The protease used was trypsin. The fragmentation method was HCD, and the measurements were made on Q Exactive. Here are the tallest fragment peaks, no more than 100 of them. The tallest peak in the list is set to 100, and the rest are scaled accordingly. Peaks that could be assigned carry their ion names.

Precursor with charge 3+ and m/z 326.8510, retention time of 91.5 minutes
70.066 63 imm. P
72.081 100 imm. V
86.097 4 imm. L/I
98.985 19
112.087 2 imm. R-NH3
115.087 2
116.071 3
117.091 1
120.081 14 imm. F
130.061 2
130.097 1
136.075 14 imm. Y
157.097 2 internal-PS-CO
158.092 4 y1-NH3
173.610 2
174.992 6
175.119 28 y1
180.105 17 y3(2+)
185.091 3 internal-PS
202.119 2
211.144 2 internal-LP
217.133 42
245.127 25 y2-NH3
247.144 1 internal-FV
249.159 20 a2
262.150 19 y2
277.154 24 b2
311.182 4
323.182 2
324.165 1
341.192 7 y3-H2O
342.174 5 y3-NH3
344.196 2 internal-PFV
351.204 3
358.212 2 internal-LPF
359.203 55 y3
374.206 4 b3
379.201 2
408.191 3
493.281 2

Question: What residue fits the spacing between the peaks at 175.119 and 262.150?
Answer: Gap: 87.031 | Match: serine (S) | Residue mass: 87.032

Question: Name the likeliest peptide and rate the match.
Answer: YLPFVPSR 98%